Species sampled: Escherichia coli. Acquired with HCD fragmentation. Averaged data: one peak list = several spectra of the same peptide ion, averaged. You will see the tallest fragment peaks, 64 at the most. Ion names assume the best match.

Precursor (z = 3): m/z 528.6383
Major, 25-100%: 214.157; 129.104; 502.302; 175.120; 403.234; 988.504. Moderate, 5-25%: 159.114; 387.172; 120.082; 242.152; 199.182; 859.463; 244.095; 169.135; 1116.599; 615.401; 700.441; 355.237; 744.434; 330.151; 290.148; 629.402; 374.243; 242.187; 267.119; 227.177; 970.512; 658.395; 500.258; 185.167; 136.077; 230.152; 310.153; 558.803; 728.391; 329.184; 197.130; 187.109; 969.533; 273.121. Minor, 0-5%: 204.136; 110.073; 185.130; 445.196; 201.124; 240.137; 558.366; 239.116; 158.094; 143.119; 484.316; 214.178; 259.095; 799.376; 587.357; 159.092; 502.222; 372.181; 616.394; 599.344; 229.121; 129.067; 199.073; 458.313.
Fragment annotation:
- 175.120: y1
- 290.148: y2
- 403.234: y3
- 502.302: y4
- 744.434: y6
- 859.463: y7
- 988.504: y8
- 1116.599: y9
- 558.803: y9^2+
- 129.067: b1
- 242.152: b2
- 355.237: b3
- 969.533: b8
- 158.094: y1-NH3
- 273.121: y2-NH3
- 214.157: a2
- 199.182: int. LL-CO
- 201.124: int. ID-CO
- 227.177: int. LL
- 229.121: int. ID
- 242.187: int. LK
- 484.316: int. LLKE
- 502.222: int. KEDE
Proposed peptides:
- [+57.0215]-ALLLKEDEIVIDR | 0.99
Modified residues: carbamidomethylation on the N-terminus; Theoretical neutral mass: 1582.8930 Da; Matched intensity: 53%; Bond coverage: 12 of 12; Protein match: Phosphoenolpyruvate-protein phosphotransferase (ptsI, P08839); Position in protein: 16-28; Taxon: Escherichia coli; Order not shown by the fragments: none